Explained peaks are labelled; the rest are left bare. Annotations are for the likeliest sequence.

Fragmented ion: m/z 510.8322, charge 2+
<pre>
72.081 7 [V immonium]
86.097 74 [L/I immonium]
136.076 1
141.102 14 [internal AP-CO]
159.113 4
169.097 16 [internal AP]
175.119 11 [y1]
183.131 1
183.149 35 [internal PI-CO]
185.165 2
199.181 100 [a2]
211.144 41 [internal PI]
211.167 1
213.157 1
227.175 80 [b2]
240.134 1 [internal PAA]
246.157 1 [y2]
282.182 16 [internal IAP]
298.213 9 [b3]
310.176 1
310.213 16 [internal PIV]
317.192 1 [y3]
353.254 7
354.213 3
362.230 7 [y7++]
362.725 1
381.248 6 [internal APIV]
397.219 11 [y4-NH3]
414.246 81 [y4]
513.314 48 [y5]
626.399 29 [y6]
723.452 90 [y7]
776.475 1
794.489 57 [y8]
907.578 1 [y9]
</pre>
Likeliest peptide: LIAPIVPAAR (prob. 99%)
Modified residues: none
Molecular formula: C48H85N13O11
Mass error: +0.7 ppm
Matched intensity: 97%
Bond coverage: 9 of 9

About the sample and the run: Sample source (organism): Microbacterium sp. Sample details: strain: HG3. For digestion, trypsin was used. Measurements were performed with Q Exactive HF as the instrument.